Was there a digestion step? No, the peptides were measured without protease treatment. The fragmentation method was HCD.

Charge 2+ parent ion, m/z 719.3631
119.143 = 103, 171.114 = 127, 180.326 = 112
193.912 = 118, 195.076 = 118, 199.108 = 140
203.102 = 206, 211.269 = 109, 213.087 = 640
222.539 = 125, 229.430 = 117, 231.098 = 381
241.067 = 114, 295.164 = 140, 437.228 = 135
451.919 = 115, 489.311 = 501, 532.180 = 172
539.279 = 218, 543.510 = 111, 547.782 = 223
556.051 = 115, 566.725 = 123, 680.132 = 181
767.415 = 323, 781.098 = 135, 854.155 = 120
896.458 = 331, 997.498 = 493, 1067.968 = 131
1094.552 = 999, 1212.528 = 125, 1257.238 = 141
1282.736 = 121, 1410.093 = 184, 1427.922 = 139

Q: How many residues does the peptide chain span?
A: Peptide length = 12 residues.

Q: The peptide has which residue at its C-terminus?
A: Lysine (K).

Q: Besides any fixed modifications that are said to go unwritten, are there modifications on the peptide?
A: No modification to report.

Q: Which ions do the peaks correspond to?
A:
m/z 171.114: internal PT-CO
m/z 199.108: internal PT
m/z 203.102: a(2)
m/z 213.087: b(2)-H2O
m/z 231.098: b(2)
m/z 489.311: y(4)
m/z 547.782: y(9)^2
m/z 767.415: y(6)
m/z 896.458: y(7)
m/z 997.498: y(8)
m/z 1094.552: y(9)

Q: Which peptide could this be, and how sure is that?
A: {"ETLPTEYDSRVK": "99%"}

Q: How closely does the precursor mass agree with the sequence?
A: m/z (calc) = 719.3646; error = -2.1 ppm.